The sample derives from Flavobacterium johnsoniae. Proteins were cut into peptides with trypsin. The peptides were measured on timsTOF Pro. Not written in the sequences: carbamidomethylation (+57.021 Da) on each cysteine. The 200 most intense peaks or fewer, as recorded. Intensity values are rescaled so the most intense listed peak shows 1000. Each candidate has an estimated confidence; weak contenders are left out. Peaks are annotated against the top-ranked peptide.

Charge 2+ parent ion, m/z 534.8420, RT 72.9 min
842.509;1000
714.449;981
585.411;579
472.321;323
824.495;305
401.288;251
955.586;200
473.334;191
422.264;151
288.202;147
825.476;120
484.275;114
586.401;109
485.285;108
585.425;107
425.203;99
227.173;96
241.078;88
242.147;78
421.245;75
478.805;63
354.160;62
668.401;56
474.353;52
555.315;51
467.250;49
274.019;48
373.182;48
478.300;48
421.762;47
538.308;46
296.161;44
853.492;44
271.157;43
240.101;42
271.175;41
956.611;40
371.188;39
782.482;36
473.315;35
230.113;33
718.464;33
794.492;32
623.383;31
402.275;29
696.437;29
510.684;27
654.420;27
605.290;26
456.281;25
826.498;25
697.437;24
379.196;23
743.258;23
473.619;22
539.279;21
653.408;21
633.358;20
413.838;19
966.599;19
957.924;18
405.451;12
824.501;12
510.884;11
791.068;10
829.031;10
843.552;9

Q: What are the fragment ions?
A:
227.173  b2
242.147  internal-LQ
271.175  y2-NH3
288.202  y2
401.288  y3
421.762  y7 2+
456.281  a4
467.250  b4-NH3
472.321  y4
478.300  y8 2+
484.275  b4
585.411  y5
668.401  b6
696.437  y6-H2O
697.437  y6-H2O 13C
714.449  y6
824.501  y7-H2O
825.476  y7-NH3
842.509  y7
955.586  y8

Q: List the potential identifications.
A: LLQELAILR
Confidence in the match: near certain